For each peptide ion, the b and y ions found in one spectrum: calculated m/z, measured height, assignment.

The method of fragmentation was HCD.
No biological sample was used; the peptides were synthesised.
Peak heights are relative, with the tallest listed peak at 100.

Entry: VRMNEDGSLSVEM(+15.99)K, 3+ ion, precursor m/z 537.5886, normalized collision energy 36
pic 147.1128 intensité 22 "y1"
pic 256.1768 intensité 18 "b2"
pic 261.6332 intensité 2 "y4++"
pic 294.1482 intensité 55 "y2"
pic 315.6550 intensité 5 "b5++"
pic 373.1685 intensité 9 "b6++"
pic 387.2173 intensité 8 "b3"
pic 423.1908 intensité 32 "y3"
pic 445.1953 intensité 1 "b8++"
pic 501.2602 intensité 40 "b4"
pic 522.2592 intensité 30 "y4"
pic 609.2913 intensité 100 "y5"
pic 630.3028 intensité 32 "b5"
pic 722.3753 intensité 18 "y6"
pic 745.3298 intensité 50 "b6"
pic 802.3512 intensité 44 "b7"
pic 809.4073 intensité 5 "y7"
pic 866.4288 intensité 7 "y8"
pic 889.3832 intensité 56 "b8"
pic 1002.4673 intensité 5 "b9"

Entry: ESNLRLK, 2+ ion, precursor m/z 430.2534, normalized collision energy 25
pic 147.1128 intensité 62 "y1"
pic 217.0819 intensité 17 "b2"
pic 260.1969 intensité 36 "y2"
pic 322.2161 intensité 29 "y5++"
pic 331.1248 intensité 8 "b3"
pic 365.7321 intensité 100 "y6++"
pic 416.2980 intensité 75 "y3"
pic 529.3820 intensité 49 "y4"
pic 600.3100 intensité 22 "b5"
pic 643.4250 intensité 88 "y5"
pic 713.3940 intensité 41 "b6"
pic 730.4570 intensité 39 "y6"

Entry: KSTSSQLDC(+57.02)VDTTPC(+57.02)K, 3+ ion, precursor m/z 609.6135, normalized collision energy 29
pic 147.1128 intensité 7 "y1"
pic 216.1343 intensité 2 "b2"
pic 307.1435 intensité 7 "y2"
pic 310.1559 intensité 3 "b6++"
pic 317.1819 intensité 3 "b3"
pic 366.6980 intensité 4 "b7++"
pic 404.1962 intensité 75 "y3"
pic 410.6971 intensité 1 "y7++"
pic 424.2114 intensité 10 "b8++"
pic 490.7124 intensité 5 "y8++"
pic 491.2460 intensité 4 "b5"
pic 504.2267 intensité 6 "b9++"
pic 505.2439 intensité 18 "y4"
pic 553.7610 intensité 1 "b10++"
pic 606.2916 intensité 27 "y5"
pic 611.2744 intensité 2 "b11++"
pic 619.3046 intensité 38 "b6"
pic 661.7983 intensité 2 "b12++"
pic 721.3185 intensité 100 "y6"
pic 732.3887 intensité 20 "b7"
pic 820.3869 intensité 29 "y7"
pic 847.4156 intensité 32 "b8"
pic 980.4176 intensité 16 "y8"
pic 1007.4462 intensité 24 "b9"
pic 1095.4446 intensité 11 "y9"
pic 1106.5146 intensité 5 "b10"
pic 1208.5286 intensité 2 "y10"
pic 1221.5416 intensité 3 "b11"

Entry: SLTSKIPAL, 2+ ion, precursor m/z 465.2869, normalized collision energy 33
pic 132.1019 intensité 30 "y1"
pic 201.1234 intensité 54 "b2"
pic 203.1390 intensité 9 "y2"
pic 300.1918 intensité 100 "y3"
pic 302.1711 intensité 8 "b3"
pic 364.2211 intensité 2 "b7++"
pic 389.2031 intensité 2 "b4"
pic 413.2758 intensité 18 "y4"
pic 517.2980 intensité 6 "b5"
pic 541.3708 intensité 7 "y5"
pic 628.4028 intensité 11 "y6"
pic 630.3821 intensité 23 "b6"
pic 727.4349 intensité 2 "b7"
pic 729.4505 intensité 22 "y7"
pic 798.4720 intensité 6 "b8"

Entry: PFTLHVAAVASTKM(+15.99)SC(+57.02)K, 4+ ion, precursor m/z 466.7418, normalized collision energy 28
pic 147.1128 intensité 41 "y1"
pic 245.1284 intensité 14 "b2"
pic 298.6632 intensité 83 "b5++"
pic 307.1435 intensité 3 "y2"
pic 346.1761 intensité 14 "b3"
pic 348.1974 intensité 28 "b6++"
pic 383.7159 intensité 17 "b7++"
pic 394.1755 intensité 14 "y3"
pic 419.2345 intensité 48 "b8++"
pic 429.1964 intensité 10 "y7++"
pic 459.2602 intensité 10 "b4"
pic 464.7150 intensité 31 "y8++"
pic 468.7687 intensité 10 "b9++"
pic 469.2357 intensité 24 "y13+++"
pic 504.2873 intensité 10 "b10++"
pic 506.9304 intensité 10 "y14+++"
pic 514.2492 intensité 24 "y9++"
pic 519.9413 intensité 7 "b15+++"
pic 540.6130 intensité 34 "y15+++"
pic 541.2109 intensité 24 "y4"
pic 549.7678 intensité 34 "y10++"
pic 585.2863 intensité 100 "y11++"
pic 589.6358 intensité 76 "y16+++"
pic 596.3191 intensité 55 "b5"
pic 598.3271 intensité 7 "b12++"
pic 634.8205 intensité 45 "y12++"
pic 669.3058 intensité 7 "y5"
pic 703.3500 intensité 24 "y13++"
pic 759.8920 intensité 10 "y14++"
pic 770.3535 intensité 14 "y6"
pic 837.4617 intensité 10 "b8"
pic 857.3856 intensité 21 "y7"
pic 928.4227 intensité 24 "y8"